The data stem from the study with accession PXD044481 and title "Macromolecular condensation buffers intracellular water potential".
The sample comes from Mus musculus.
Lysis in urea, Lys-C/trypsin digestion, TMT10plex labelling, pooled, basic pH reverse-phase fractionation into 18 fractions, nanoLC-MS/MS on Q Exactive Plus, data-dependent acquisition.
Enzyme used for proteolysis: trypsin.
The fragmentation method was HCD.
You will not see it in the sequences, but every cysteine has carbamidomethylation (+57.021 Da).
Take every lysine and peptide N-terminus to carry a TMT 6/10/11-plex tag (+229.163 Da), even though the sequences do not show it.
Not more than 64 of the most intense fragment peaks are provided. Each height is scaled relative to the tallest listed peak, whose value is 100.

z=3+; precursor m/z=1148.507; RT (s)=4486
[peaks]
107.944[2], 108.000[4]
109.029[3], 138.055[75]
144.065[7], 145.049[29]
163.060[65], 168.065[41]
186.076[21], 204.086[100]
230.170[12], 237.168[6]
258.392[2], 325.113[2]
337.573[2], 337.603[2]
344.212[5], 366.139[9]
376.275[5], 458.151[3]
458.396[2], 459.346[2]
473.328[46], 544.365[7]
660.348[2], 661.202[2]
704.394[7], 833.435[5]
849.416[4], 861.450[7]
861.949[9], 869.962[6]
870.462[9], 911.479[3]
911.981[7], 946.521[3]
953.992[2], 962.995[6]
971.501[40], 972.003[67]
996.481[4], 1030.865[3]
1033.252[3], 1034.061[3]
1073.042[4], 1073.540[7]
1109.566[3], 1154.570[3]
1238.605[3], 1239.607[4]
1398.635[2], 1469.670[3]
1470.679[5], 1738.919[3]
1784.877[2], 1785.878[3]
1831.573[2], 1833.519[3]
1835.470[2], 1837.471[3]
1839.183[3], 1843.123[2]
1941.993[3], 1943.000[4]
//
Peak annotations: -
Proposed peptides: not identified